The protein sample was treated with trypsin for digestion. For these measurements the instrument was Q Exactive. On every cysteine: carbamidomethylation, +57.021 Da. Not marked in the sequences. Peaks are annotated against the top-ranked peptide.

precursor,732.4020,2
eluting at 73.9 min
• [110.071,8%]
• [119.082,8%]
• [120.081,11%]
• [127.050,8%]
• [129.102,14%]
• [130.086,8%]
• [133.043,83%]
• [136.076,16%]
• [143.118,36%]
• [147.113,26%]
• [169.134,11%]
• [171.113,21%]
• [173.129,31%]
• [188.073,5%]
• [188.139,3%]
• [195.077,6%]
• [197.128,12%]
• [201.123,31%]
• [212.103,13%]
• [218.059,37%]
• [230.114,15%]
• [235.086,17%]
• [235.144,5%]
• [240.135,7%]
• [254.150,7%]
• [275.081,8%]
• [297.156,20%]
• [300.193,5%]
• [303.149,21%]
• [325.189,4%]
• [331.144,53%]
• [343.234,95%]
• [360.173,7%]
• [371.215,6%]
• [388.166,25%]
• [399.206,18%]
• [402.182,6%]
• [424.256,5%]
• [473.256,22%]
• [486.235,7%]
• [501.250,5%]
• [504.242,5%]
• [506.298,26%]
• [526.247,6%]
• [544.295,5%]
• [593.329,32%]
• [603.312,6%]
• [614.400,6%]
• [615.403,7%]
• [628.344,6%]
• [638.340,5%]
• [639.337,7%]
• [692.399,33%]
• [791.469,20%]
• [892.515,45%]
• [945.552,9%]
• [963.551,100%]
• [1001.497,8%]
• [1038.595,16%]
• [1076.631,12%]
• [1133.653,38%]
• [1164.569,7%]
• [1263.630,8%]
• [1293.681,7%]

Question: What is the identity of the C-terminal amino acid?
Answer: Lysine (K).

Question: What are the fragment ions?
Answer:
* 147.113 = y1 +K
* 343.234 = y3 +PV
* 506.298 = y4 +Y
* 593.329 = y5 +S
* 692.399 = y6 +V
* 791.469 = y7 +V
* 892.515 = y8 +T
* 963.551 = y9 +A
* 1076.631 = y10 +I
* 1133.653 = y11 +G
* 1293.681 = y12 +C
* 171.113 = b2 +GL
* 331.144 = b3 +C
* 388.166 = b4 +G
* 501.250 = b5 +I
* 129.102 = y1-H2O
* 130.086 = y1-NH3
* 638.340 = y12-H2O++
* 143.118 = a2
* 303.149 = a3
* 360.173 = a4
* 473.256 = a5
* 169.134 = int. PV-CO
* 197.128 = int. PV
* 218.059 = int. CG
* 402.182 = int. CGIA
* 133.043 = immonium C(cam)
* 136.076 = immonium Y

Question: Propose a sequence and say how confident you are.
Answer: {"GLCGIATVVSYPVK": 0.99}
Another precursor seems to contribute: TVVYSQFLESYK/2 at m/z 732.37, with b2 201.123, b3 300.193, y4 526.247, y5 639.337, y8 1001.497, y10 1263.630